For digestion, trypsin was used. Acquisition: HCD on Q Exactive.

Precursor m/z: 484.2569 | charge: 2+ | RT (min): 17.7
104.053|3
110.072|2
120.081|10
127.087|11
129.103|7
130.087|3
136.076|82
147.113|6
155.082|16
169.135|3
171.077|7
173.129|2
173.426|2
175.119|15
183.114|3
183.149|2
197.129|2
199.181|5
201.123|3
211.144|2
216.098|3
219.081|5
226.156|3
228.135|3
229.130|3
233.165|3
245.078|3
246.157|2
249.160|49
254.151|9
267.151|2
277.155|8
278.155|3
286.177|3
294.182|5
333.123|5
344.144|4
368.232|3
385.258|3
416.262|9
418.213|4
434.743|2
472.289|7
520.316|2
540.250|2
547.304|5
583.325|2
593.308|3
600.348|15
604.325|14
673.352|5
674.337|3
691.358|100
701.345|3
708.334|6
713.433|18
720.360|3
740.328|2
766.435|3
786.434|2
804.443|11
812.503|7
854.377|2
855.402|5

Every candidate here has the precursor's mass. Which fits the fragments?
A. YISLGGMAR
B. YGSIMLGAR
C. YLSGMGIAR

Chosen: C (YLSGMGIAR). Number of matched b and y ions: 6 for A, 5 for B and 8 for C.

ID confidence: almost certain
Marked peaks:
immonium M	104.053
immonium Y	136.076
internal LS-CO	173.129
y1	175.119
internal LS-H2O	183.114
internal LS	201.123
y2-NH3	229.130
y2	246.157
a2	249.160
b2	277.155
internal SGMG	333.123
y4	416.262
y5	547.304
y6	604.325
y7-H2O	673.352
y7-NH3	674.337
y7	691.358
y8-H2O	786.434
y8	804.443